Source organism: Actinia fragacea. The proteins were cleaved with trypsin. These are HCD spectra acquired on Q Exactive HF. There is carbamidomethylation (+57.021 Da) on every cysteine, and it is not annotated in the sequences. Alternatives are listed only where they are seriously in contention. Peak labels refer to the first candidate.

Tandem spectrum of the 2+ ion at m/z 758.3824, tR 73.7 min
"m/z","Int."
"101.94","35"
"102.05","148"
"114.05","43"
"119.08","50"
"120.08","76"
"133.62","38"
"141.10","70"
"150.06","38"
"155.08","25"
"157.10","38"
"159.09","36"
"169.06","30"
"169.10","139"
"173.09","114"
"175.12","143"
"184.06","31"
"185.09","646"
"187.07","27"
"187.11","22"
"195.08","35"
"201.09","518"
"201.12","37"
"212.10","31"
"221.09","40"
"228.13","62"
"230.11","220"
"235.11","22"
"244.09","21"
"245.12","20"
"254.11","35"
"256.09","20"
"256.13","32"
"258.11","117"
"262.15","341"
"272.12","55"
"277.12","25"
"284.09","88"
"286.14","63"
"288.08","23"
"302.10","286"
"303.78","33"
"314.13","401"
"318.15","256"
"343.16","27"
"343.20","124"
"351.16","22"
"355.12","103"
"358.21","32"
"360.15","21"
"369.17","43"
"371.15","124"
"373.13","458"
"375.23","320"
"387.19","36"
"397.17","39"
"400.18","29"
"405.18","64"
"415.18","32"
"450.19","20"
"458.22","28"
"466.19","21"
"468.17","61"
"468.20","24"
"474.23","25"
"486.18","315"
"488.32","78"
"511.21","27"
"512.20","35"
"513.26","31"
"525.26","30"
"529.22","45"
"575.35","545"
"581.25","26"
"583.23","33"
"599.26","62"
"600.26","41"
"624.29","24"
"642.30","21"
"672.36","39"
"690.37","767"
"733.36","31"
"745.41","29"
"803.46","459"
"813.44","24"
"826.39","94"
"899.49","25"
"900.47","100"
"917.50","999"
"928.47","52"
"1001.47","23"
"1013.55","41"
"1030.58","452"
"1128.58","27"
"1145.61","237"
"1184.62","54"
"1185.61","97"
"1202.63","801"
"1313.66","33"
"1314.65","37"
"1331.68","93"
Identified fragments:
102.05 Imm-E
114.05 b1
157.10 a2
169.06 int EG-18
173.09 int AE-28
175.12 y1
185.09 b2
187.07 int EG
201.09 int AE
201.12 int SI
228.13 int LN
245.12 y2-17
258.11 int AEG
262.15 y2
284.09 int EGD-18
286.14 a3
302.10 int EGD
314.13 b3
343.16 a4
358.21 y3-17
371.15 b4
373.13 int AEGD
375.23 y3
400.18 int GDLN
415.18 int EGDL
468.17 b5-18
486.18 b5
488.32 y4
575.35 y5
581.25 b6-18
599.26 b6
672.36 y6-18
690.37 y6
803.46 y7
826.39 b8
899.49 y8-18
900.47 y8-17
917.50 y8
1013.55 y9-17
1030.58 y9
1128.58 y10-17
1145.61 y10
1184.62 y11-18
1185.61 y11-17
1202.63 y11
1313.66 y12-18
1314.65 y12-17
1331.68 y12
Assignment: [Acetyl]-AAEGDLNIDSIISR
How sure: 0.99
Chemical formula: C63H106N18O25
Intensity explained: 80%
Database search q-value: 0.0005
Observed mass: 1514.750 Da
Order not shown by the fragments: none